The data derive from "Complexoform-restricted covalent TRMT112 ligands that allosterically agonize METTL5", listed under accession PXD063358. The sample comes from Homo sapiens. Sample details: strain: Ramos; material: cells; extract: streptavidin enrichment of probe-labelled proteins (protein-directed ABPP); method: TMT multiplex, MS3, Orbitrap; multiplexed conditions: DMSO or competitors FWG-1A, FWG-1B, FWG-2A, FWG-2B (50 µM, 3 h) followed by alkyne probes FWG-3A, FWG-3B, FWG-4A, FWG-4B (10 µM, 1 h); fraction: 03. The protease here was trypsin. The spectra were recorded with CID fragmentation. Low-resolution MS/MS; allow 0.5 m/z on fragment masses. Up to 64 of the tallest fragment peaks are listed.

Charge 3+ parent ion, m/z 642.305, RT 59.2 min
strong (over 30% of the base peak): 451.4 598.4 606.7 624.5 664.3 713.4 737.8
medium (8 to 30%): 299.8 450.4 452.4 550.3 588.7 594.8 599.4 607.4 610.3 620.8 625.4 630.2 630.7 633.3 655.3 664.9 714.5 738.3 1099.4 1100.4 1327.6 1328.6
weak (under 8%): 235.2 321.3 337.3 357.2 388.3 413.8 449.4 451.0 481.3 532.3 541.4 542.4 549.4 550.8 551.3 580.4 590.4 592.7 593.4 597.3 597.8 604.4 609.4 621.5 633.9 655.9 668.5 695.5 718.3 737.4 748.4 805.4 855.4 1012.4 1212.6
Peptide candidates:
* (ac)-TTANC(cam)GAHDELDFK(tmtpro) (confident, 99%)
PTMs: acetylation on the N-terminus, carbamidomethylation on C5 and a TMTpro tag on K14
Molecular formula: C75[13C]7H126N20[15N]2O29S
Cleavages seen: 10 of 13
Taxon: Homo sapiens
Measured neutral mass: 1923.893 Da
Residues whose order the peaks leave open: T2-A3, G6-A7, D9-E10
Peak assignments: y1 = 451.4, y2 = 598.4, b12++ = 664.3, b13++ = 737.8, b11++ = 606.7, y3 = 713.4, b10 = 1099.4, b12 = 1327.6, b10++ = 550.3, y1 iso1 = 452.4, y13+++ = 594.8, y2 iso1 = 599.4, b6-NH3 = 630.2, y2++ = 299.8, b12 iso1 = 1328.6, b10 iso1 = 1100.4, b12-H2O++ = 655.3, y3 iso1 = 714.5, y11++ = 805.4, y3-H2O = 695.5, b5 = 590.4, b11 = 1212.6, y3++ = 357.2, b10-H2O++ = 541.4, b7 = 718.3, y7++ = 604.4, y4++ = 413.8, y2-H2O = 580.4, b8 = 855.4, y9++ = 668.5, b11-H2O++ = 597.8, y10++ = 748.4